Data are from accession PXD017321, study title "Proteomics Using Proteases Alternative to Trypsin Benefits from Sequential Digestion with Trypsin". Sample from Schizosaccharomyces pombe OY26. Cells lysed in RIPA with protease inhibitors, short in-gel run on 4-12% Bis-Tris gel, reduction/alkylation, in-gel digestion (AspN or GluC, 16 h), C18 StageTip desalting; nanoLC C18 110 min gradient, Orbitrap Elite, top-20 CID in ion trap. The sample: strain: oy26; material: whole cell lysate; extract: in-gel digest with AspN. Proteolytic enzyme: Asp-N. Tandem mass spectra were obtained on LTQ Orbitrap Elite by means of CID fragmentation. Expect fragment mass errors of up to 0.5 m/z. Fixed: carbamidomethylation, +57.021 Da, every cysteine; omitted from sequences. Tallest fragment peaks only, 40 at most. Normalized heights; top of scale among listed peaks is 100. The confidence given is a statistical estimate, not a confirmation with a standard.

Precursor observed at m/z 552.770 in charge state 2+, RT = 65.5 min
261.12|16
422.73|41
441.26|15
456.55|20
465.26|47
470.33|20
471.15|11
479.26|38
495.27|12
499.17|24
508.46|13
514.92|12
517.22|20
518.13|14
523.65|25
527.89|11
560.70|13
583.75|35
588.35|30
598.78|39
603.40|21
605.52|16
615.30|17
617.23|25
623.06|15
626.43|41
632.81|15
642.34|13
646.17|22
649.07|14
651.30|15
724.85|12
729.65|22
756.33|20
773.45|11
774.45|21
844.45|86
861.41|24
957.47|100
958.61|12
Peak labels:
y2 +IE 261.12
y5 +KQA 588.35
y6 +W 774.45
y7 +S 861.41
y9++ +GA 495.27
b5 517.22
b7 +KQ 773.45
b8 +A 844.45
b8++ 422.73
b9 +I 957.47
b9++ 479.26
b5-H2O 499.17
b7-NH3 756.33
b9 iso1 958.61
Potential peptides:
- DGASWKQAIE, near certain, 99%
Modified residues: none
Chemical formula: C48H73N13O17
Theoretical neutral mass: 1103.5247 Da
Matched intensity: 47%
Bonds covered: 7 of 9
From protein: Probable ketol-acid reductoisomerase, mitochondrial (ilv5, P78827)
Organism: Schizosaccharomyces pombe
Observed mass: 1103.525 Da
Order not fixed by the main ion series: G2-A3, K6-Q7